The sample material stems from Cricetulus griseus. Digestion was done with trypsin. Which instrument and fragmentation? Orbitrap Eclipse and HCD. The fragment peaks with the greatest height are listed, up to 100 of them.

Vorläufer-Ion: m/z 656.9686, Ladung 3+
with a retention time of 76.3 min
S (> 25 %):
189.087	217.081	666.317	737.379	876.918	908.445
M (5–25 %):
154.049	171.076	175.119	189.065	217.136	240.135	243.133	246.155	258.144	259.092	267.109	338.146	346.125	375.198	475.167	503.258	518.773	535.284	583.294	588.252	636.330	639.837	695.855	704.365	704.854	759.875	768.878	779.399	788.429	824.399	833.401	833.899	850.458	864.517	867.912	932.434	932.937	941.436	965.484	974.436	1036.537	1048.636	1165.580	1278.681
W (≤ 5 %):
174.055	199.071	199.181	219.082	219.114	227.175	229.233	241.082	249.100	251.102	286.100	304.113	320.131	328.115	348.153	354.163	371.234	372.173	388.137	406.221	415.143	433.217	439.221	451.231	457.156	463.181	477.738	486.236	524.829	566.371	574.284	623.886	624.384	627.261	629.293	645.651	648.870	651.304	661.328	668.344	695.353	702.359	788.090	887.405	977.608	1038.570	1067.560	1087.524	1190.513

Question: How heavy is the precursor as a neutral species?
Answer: With 1.00728 as the proton mass, (m/z − 1.00728) × 3 = 1967.884 Da.

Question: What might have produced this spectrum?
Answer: SESEEELEKELYQEAR
Confidence in the match: 0.99

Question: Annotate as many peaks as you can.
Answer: 175.119 [y1], 189.087 [a2], 199.071 [b2-H2O], 217.081 [b2], 240.135 [int EK-H2O], 241.082 [int EE-H2O], 243.133 [int EL], 246.155 [y2], 258.144 [int EK], 259.092 [int EE], 286.100 [b3-H2O], 304.113 [b3], 328.115 [int ESE-H2O], 346.125 [int ESE], 354.163 [int EEL-H2O], 372.173 [int EEL], 375.198 [y3], 388.137 [int EEE], 415.143 [b4-H2O], 475.167 [int ESEE], 503.258 [y4], 518.773 [y8(2+)], 574.284 [y9-H2O(2+)], 583.294 [y9(2+)], 639.837 [y10(2+)], 666.317 [y5], 695.353 [y11-H2O(2+)], 759.875 [y12-H2O(2+)], 768.878 [y12(2+)], 779.399 [y6], 824.399 [y13-H2O(2+)], 833.401 [y13(2+)], 833.899 [y13(2+) isotope], 867.912 [y14-H2O(2+)], 876.918 [y14(2+)], 908.445 [y7], 932.434 [y15-H2O(2+)], 932.937 [y15-H2O(2+) isotope], 941.436 [y15(2+)], 1036.537 [y8], 1165.580 [y9], 1190.513 [b10]
Likely co-fragmented peptide: EHALLAYTLGVK, 2+, precursor 657.87. Ions: 267.109 [b2], 338.146 [b3], 451.231 [b4], 864.517 [y8], 1048.636 [y10]